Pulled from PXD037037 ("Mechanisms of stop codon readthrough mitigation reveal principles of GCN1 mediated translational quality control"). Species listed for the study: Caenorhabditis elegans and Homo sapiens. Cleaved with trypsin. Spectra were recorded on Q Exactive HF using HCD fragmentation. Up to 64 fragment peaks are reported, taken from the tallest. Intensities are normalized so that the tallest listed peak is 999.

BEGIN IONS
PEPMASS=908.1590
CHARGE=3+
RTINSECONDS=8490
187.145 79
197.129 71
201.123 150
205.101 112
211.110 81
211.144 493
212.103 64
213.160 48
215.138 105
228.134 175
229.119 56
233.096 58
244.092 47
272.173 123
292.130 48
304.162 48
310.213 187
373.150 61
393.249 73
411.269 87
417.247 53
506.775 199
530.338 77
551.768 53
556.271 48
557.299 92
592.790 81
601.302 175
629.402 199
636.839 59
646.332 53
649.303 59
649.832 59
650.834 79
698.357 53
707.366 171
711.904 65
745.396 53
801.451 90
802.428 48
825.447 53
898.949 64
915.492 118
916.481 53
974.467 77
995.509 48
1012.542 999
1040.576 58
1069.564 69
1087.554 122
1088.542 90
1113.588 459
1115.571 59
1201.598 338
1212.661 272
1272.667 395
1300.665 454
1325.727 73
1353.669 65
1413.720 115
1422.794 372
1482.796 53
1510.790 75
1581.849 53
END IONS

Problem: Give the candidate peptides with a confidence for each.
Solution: VQDNVIRFDNVPLVTPNGDVLIER, 99%

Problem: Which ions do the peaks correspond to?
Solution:
ion	m/z
y9+	1012.542
int(PL)	211.144
y10+	1113.588
b11+	1300.665
a11+	1272.667
y13+	1422.794
b10+	1201.598
y11+	1212.661
y9++	506.775
y5+	629.402
int(VPL)	310.213
b10++	601.302
b2+	228.134
int(VT)	201.123
b9+	1087.554
y8+	915.492
y10++	557.299
y7+	801.451
b10-NH3++	592.790
b2-NH3+	211.110
b11++	650.834
b13+	1510.790
int(VP)	197.129
y13++	711.904
int(PN)	212.103
y3+	417.247
int(VI)	213.160
y9-NH3+	995.509
y2+	304.162
b5+	556.271
int(QD)	244.092

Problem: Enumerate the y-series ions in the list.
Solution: y2, y3, y5, y7, y8, y9, y10, y11 and y13.